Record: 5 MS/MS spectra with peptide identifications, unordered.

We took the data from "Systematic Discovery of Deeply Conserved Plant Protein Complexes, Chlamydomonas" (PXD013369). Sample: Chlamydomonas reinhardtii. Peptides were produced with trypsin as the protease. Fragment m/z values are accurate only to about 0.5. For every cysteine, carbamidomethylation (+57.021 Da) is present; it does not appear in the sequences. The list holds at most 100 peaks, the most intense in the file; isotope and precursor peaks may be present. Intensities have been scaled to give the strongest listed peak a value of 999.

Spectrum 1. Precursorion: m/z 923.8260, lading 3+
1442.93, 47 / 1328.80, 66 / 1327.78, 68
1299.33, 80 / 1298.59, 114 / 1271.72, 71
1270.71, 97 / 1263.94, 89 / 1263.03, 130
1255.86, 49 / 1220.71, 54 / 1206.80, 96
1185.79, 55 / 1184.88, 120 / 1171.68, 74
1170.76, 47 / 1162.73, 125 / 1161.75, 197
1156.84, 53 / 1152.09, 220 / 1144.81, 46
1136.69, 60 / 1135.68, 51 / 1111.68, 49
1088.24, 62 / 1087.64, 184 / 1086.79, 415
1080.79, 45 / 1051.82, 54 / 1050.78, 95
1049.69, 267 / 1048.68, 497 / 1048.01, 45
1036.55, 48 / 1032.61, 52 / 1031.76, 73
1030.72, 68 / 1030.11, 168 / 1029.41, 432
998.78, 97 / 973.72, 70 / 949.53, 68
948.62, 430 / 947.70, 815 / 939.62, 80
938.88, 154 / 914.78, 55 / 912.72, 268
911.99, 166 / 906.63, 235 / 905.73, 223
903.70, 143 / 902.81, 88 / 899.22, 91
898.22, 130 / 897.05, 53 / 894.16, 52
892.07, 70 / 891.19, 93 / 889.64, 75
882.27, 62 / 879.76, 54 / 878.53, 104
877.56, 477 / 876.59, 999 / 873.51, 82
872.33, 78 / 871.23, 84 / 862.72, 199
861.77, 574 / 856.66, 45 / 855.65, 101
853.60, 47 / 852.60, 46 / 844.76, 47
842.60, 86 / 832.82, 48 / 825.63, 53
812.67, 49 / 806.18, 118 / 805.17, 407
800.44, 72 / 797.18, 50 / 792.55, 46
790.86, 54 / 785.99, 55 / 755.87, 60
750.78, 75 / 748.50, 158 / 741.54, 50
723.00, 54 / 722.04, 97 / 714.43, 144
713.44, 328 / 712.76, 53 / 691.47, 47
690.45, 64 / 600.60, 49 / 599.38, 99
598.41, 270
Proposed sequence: LHYFEPEAVLAGPALLTAYDPAALAR, secure, 99%
Calculated mass: 2768.4538 Da
Precursor mass error: +0.9 ppm
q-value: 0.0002
Source protein: Uncharacterized protein (CHLRE_01g034100v5, A0A2K3E733)
Residues: 462-487
Taxon: Chlamydomonas reinhardtii
Order not shown by the fragments: L1-E5, P6-V9, L10-A11, P13-A14, P21-L24
Peak annotations: 598.41 = y6, 599.38 = y6+i, 690.45 = b5, 713.44 = y7, 714.43 = y7+i, 722.04 = y14(2+), 748.50 = b14(2+), 805.17 = b15(2+), 842.60 = y17(2+), 861.77 = b16(2+), 876.59 = y8, 877.56 = y8+i, 911.99 = b17(2+), 938.88 = b18-H2O(2+), 947.70 = y9 or b18(2+), 1029.41 = b19(2+), 1048.68 = y10, 1049.69 = y10+i, 1086.79 = b20(2+) or b9, 1161.75 = y11, 1162.73 = y11+i, 1263.03 = b24(2+), 1270.71 = b11, 1271.72 = b11+i, 1298.59 = b25(2+), 1327.78 = b12, 1442.93 = y14

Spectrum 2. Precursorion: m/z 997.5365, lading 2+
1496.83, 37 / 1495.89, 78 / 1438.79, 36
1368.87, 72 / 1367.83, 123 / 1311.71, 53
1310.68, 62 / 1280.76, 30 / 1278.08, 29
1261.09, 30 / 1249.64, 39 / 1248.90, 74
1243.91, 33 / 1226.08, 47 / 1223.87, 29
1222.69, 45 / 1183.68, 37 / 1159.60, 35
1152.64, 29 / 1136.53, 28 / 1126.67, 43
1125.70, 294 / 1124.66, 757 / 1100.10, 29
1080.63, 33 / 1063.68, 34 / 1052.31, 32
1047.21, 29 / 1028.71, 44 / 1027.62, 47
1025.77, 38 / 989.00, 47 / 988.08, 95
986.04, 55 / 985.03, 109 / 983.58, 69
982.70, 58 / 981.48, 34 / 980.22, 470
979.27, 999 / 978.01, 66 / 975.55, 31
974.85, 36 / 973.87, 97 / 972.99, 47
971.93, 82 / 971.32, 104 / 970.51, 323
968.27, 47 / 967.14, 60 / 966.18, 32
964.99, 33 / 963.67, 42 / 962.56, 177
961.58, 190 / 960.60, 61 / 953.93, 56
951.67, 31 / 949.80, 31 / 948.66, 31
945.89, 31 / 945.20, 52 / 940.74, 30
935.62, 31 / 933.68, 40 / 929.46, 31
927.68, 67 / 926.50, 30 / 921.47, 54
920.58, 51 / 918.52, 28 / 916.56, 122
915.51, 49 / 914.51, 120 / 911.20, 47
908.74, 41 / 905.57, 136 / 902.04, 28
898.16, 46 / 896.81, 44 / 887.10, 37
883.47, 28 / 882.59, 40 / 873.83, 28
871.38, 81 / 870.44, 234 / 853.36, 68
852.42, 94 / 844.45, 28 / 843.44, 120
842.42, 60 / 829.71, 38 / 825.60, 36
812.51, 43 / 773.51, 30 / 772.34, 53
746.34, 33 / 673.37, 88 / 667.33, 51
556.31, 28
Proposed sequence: LAWQGAGWPLAAVQELQR, secure, 99%
Calculated mass: 1993.0534 Da
Precursor mass error: +2.5 ppm
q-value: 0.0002
Source protein: Photosystem I reaction center subunit III, chloroplastic (PSAF, P12356)
Residues: 195-212
Taxon: Chlamydomonas reinhardtii
Order not shown by the fragments: L1-A2, W3-Q4, Q14-R18
Peak annotations: 556.31 = b5, 667.33 = b7-NH3, 673.37 = y5, 842.42 = a8, 843.44 = y7, 844.45 = y7+i, 852.42 = b8-H2O, 870.44 = b8, 871.38 = b8+i, 905.57 = y16(2+), 914.51 = y8, 915.51 = y8+i, 1027.62 = y9, 1080.63 = b10, 1124.66 = y10, 1125.70 = y10+i, 1222.69 = b12, 1223.87 = b12+i, 1310.68 = y11, 1311.71 = y11+i, 1367.83 = y12, 1368.87 = y12+i, 1438.79 = y13, 1495.89 = y14, 1496.83 = y14+i

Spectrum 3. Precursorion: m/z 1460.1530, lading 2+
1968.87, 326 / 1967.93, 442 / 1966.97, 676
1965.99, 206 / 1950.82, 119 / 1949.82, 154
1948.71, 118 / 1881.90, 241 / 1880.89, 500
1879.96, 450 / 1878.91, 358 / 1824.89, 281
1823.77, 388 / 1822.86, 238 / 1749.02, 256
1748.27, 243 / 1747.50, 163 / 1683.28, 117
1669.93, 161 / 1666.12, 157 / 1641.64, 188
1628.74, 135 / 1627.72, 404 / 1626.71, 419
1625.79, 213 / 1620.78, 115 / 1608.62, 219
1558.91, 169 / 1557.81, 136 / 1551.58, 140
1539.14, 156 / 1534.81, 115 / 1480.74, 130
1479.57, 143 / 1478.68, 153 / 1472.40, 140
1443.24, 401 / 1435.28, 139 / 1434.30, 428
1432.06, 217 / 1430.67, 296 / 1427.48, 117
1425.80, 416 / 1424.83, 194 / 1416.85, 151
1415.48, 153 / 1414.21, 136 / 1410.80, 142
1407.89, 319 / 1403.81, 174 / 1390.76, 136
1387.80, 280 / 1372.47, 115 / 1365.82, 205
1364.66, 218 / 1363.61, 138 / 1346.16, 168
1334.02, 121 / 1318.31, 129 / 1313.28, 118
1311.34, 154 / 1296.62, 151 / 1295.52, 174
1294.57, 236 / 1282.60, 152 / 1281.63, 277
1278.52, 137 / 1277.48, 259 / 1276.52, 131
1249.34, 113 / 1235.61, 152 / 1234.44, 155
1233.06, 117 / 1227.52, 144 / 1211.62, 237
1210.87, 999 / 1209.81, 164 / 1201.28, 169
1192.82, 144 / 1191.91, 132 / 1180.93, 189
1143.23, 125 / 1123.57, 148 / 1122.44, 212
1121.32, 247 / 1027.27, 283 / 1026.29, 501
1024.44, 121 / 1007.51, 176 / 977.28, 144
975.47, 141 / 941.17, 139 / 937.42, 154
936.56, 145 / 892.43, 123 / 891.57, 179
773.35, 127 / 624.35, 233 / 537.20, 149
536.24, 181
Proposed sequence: EGLGSESMYSGPVFDELDDNLQGQFGK, probable, 90%
Calculated mass: 2918.2916 Da
Precursor mass error: -0.1 ppm
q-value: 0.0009
Source protein: Mitochondrial glycoprotein (CHLRE_10g447100v5, A0A2K3DAY3)
Residues: 186-212
Taxon: Chlamydomonas reinhardtii
Order not shown by the fragments: E1-Y9, G11-V13, L17-D19, N20-Q22, G23-K27
Peak annotations: 536.24 = y5, 773.35 = b8-H2O, 891.57 = y8, 892.43 = y8+i, 1234.44 = y11, 1276.52 = b13-H2O, 1294.57 = b13, 1295.52 = b13+i, 1363.61 = y12, 1478.68 = y13, 1479.57 = y13+i, 1625.79 = y14, 1878.91 = y17, 1879.96 = y17+i, 1965.99 = y18

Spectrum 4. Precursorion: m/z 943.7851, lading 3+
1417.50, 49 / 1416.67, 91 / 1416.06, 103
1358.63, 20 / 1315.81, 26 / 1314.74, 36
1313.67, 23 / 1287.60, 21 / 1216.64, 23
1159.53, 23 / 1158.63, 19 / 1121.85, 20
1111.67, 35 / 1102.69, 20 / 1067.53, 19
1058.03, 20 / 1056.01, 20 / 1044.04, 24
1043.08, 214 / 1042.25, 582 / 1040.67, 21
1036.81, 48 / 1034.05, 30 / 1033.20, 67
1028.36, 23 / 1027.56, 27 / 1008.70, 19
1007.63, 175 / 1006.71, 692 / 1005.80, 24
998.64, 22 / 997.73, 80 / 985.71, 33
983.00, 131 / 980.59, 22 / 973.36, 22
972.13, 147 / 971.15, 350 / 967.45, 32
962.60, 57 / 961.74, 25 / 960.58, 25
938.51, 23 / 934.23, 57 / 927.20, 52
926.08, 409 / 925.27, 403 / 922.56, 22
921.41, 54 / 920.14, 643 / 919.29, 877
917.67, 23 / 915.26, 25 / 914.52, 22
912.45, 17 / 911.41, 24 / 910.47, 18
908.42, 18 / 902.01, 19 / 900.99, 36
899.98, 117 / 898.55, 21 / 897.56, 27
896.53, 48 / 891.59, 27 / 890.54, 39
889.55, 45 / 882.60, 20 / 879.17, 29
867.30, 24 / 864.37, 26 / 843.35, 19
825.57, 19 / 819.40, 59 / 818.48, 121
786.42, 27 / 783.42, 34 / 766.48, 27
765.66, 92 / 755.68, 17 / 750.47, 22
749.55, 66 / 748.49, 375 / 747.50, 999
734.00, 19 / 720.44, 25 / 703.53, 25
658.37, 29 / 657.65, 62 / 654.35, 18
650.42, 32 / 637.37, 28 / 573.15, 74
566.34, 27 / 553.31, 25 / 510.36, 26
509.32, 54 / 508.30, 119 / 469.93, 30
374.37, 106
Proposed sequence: LAAANAAAGGGAGSAGADEDEAAAAAPPPPPSR, probable, 90%
Calculated mass: 2828.3325 Da
Precursor mass error: +0.3 ppm
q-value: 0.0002
Source protein: S1 motif domain-containing protein (CHLRE_12g496450v5, A0A2K3D3J5)
Residues: 228-260
Taxon: Chlamydomonas reinhardtii
Order not shown by the fragments: L1-A3, A4-A6, A7-A12, G13-A15, G16-E21, P29-R33
Peak annotations: 374.37 = y7(2+), 553.31 = y5, 566.34 = b7-NH3, 637.37 = b8-NH3, 650.42 = y6, 747.50 = y7, 748.49 = y7+i, 818.48 = y8, 819.40 = y8+i, 889.55 = y9, 896.53 = b12, 897.56 = b12+i, 899.98 = b22(2+), 960.58 = y10, 967.45 = y21(2+), 971.15 = b24(2+), 997.73 = b25-H2O(2+), 1006.71 = b25(2+), 1042.25 = b26(2+), 1102.69 = y12, 1111.67 = b15, 1159.53 = y27(2+), 1287.60 = y30(2+)

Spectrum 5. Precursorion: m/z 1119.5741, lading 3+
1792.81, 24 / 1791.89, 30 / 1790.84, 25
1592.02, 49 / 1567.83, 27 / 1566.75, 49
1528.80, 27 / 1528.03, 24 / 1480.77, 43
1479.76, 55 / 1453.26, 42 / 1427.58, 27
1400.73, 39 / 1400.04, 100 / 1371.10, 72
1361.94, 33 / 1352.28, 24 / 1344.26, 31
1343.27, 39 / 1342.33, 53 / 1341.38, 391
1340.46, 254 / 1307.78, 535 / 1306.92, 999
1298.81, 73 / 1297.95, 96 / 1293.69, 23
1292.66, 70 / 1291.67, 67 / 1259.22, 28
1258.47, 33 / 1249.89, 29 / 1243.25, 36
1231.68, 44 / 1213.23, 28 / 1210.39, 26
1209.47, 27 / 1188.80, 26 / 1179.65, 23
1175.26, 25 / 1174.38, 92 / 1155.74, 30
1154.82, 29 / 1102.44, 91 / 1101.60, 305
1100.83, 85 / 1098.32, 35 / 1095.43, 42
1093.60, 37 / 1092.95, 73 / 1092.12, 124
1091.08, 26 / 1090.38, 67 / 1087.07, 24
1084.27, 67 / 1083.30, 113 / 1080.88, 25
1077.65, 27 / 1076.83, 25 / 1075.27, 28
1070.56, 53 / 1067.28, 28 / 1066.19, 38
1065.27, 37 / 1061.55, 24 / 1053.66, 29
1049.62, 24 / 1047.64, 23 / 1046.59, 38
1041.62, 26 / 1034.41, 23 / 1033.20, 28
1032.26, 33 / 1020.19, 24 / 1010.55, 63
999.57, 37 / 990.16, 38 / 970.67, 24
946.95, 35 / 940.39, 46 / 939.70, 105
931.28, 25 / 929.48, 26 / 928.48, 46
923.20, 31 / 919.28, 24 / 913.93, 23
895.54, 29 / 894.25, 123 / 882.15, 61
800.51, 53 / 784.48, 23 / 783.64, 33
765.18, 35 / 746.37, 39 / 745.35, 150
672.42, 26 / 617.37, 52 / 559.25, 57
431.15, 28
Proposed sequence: AMVAMLQPPAPAEATPLTPAEQAAAQQLQQQR, secure, 99%
Calculated mass: 3355.7017 Da
Precursor mass error: -0.4 ppm
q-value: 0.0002
Source protein: Uncharacterized protein (CHLRE_10g428350v5, A0A2K3D9N2)
Residues: 35-66
Taxon: Chlamydomonas reinhardtii
Order not shown by the fragments: A1-L6, P8-A10, P11-A14, P16-T18, P19-A23, Q30-R32
Peak annotations: 431.15 = y3, 559.25 = y4, 617.37 = b6, 672.42 = y5, 745.35 = b7, 746.37 = b7+i, 800.51 = y6, 928.48 = y7, 929.48 = y7+i, 939.70 = y17(2+) or b9, 990.16 = y18(2+), 999.57 = y8, 1010.55 = b10, 1070.56 = y9, 1174.38 = y22(2+), 1297.95 = y25-H2O(2+), 1306.92 = y25(2+), 1400.04 = b28(2+), 1479.76 = b15, 1480.77 = b15+i, 1566.75 = y14, 1567.83 = y14+i, 1790.84 = b18, 1791.89 = b18+i